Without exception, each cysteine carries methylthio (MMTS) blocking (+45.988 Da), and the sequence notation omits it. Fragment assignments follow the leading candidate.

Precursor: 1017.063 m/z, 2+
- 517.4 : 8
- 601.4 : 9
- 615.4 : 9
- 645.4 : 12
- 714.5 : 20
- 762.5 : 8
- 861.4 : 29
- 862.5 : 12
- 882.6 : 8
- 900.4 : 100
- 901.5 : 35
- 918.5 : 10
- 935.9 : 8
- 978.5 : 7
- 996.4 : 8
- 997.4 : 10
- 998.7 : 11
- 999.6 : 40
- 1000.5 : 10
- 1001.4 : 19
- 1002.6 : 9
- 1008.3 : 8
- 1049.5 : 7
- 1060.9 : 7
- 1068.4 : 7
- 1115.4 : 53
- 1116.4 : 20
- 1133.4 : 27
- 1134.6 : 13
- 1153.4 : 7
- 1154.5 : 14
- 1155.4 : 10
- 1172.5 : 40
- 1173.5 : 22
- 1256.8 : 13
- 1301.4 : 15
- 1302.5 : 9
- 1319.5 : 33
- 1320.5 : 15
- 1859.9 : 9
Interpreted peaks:
- 517.4: y4
- 645.4: y5
- 900.4: y8
- 1115.4: y10
- 1172.5: y11
- 1319.5: y12
- 601.4: b6
- 714.5: b7
- 861.4: b8
- 918.5: b9
- 1133.4: b11
- 996.4: y9-H2O
- 997.4: y9-NH3
- 1154.5: y11-H2O
- 1001.4: b10-H2O
- 862.5: b8 13C
- 901.5: y8 13C
- 1002.6: b10-H2O 13C
- 1116.4: y10 13C
- 1134.6: b11 13C
- 1155.4: y11-H2O 13C
- 1173.5: y11 13C
- 1320.5: y12 13C
Putative peptide: VAAVFLIFGTNPSAQTLQR, probability 0.90
Molecular formula: C93H149N25O26; Backbone bonds with an ion: 7 of 18; Residues whose order the peaks leave open: V1-L6, T10-N11, P12-A14, T16-R19

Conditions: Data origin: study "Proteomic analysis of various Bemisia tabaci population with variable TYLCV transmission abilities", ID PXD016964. The analysed material came from Bemisia tabaci. Experimental condition: material: whole adult insects; medium: cotton seedlings. Digested with trypsin. What were the spectra measured on? LTQ Orbitrap Velos. The fragment scans are low resolution (about ±0.5 m/z).